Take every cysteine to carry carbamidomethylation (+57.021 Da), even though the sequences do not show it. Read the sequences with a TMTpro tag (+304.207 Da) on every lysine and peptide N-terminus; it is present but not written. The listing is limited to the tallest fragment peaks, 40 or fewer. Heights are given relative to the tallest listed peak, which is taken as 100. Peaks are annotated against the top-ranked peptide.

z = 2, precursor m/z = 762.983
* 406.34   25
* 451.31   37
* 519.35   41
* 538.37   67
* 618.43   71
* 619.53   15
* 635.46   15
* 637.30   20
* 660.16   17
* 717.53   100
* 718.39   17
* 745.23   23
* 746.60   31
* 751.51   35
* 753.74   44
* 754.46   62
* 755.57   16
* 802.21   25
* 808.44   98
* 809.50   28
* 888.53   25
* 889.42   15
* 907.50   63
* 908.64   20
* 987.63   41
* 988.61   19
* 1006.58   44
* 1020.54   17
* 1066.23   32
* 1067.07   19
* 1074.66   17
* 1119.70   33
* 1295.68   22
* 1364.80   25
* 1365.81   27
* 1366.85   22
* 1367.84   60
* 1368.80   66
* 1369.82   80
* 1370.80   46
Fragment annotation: 717.53 [b(4)]; 808.44 [y(5)]; 618.43 [b(3)]; 538.37 [y(2)]; 907.50 [y(6)]; 754.46 [p-H2O^2]; 1006.58 [y(7)]; 987.63 [b(7)]; 519.35 [b(2)]; 451.31 [y(1)]; 751.51 [y(4)]; 1119.70 [y(8)]; 809.50 [y(5) 13C]; 406.34 [b(1)]; 888.53 [b(6)]; 637.30 [y(3)]; 908.64 [y(6) 13C]; 1074.66 [b(8)]; 718.39 [b(4) 13C]; 619.53 [b(3) 13C]; 889.42 [b(6) 13C]
Best candidate: TIVVGNVSK (confidence 0.99)
Mods: only the fixed ones | Theoretical neutral mass: 1523.9532 Da | Intensity explained: 59% | Cleavages seen: 8 of 8 | Protein match: YEATS domain-containing protein 2 (YEATS2, Q9ULM3) | Taxon: Homo sapiens

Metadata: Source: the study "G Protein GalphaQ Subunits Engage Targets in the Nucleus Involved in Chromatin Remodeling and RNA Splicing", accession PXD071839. The material is from Homo sapiens. Recorded for this sample: strain: HEK293A; material: cells; extract: streptavidin pulldown of biotinylated proteins; multiplexed conditions: Galphaq(Q209L)-TurboID, Galphaq(wild type)-TurboID, TurboID-CaaX control. The digesting enzyme was trypsin. The instrument in this experiment was Orbitrap Fusion; ions were fragmented by CID. MS2 resolution: low (0.5 m/z tolerance).